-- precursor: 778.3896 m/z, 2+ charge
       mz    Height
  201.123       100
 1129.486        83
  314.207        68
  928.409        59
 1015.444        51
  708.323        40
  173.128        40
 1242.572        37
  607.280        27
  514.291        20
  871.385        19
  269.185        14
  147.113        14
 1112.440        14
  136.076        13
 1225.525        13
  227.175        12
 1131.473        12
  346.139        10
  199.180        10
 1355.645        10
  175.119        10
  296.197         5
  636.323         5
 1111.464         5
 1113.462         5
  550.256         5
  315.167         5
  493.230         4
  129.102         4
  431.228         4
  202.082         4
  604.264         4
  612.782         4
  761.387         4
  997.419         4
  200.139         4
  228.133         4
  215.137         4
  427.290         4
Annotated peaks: b2 201.123, y12 1129.486, b3 314.207, y10 928.409, y11 1015.444, y8 708.323, a2 173.128, y13 1242.572, y7 607.280, y9 871.385, y12-NH3 1112.440, imm Y 136.076, y13-NH3 1225.525, LI internal 227.175, LI-CO internal 199.180, y14 1355.645, y1 175.119, b3-H2O 296.197, y12-H2O 1111.464, y6 550.256, LNS internal 315.167, y5 493.230, NS internal 202.082, y13-H2O²⁺ 612.782, y11-H2O 997.419, LN-CO internal 200.139, LN internal 228.133, b4 427.290
First choice: SLILNSGYTGGGSSSR (99%)
Modifications: none
Calculated mass: 1554.7638 Da
Precursor mass error: +0.5 ppm
Explained intensity: 87%
Bonds covered: 11 of 15
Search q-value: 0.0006
Source protein: Leucine-rich repeat-containing protein (DDB_G0278629, Q54YK2)
Position in protein: 522-537
Protein's organism: Dictyostelium discoideum
Observed mass: 1554.765 Da

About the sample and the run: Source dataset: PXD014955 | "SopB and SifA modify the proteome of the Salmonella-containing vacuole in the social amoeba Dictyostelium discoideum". Species listed for the study: Dictyostelium discoideum and Salmonella enterica subsp. enterica serovar Typhimurium str. 14028S. Vacuole-enriched fractions run on NuPAGE 4-12% gel, each lane cut into 10 slices, reduced, alkylated, in-gel trypsin digestion, C18 desalting; nano-LC (EASY-nLC 1000, 15 cm C18, 30 min gradient) on Q Exactive Plus, DDA top-10 HCD. Sample details: fraction: gel slice 4. Digested with trypsin. Method used for fragmentation: HCD.